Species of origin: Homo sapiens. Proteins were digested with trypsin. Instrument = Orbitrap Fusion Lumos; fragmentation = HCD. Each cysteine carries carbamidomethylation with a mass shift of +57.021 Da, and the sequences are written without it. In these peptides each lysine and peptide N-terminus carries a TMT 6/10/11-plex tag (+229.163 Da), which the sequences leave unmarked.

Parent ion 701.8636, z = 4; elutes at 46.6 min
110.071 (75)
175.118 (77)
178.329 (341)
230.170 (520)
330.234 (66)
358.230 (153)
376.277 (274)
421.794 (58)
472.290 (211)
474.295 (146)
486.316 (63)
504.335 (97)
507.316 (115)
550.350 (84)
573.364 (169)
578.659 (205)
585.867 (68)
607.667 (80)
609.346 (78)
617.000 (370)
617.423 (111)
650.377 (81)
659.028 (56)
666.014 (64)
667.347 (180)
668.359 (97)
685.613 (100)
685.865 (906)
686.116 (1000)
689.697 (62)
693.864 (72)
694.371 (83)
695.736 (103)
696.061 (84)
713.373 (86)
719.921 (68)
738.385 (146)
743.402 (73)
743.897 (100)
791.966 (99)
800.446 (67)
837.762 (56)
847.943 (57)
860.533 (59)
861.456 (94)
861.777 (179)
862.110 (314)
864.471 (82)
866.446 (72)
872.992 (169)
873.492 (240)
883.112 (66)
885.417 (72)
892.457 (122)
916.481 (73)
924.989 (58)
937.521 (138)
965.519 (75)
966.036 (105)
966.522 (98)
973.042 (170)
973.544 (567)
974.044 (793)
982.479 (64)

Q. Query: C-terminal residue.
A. K, that is, lysine.

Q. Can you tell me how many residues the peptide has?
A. The peptide has 18 residues.

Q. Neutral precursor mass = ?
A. 2803.425 Da = 4 × (m/z − 1.00728).

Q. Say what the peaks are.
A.
230.170: whole tag
376.277: y1
421.794: b4++
486.316: b5++
507.316: y2
550.350: b6++
578.659: b11+++
585.867: b7++
617.000: b12+++
666.014: b13+++
667.347: y3
685.865: p-CH4SO++++
686.116: p-CH4SO++++ isotope
689.697: b14+++
713.373: b15+++
719.921: b9-NH3++
738.385: y4
892.457: y6-CH4SO
916.481: b12-NH3++
924.989: b12++

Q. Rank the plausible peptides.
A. AKLAEQAERYDDM(ox)AACMK
Conf.: near certain
Further peaks fit a co-eluting peptide: MLVQCMQDQEHPSIR/3 at m/z 701.01, with y1 175.118, y4 472.290, b2 474.295, b3 573.364, y5 609.346, b5 861.456, y7 866.446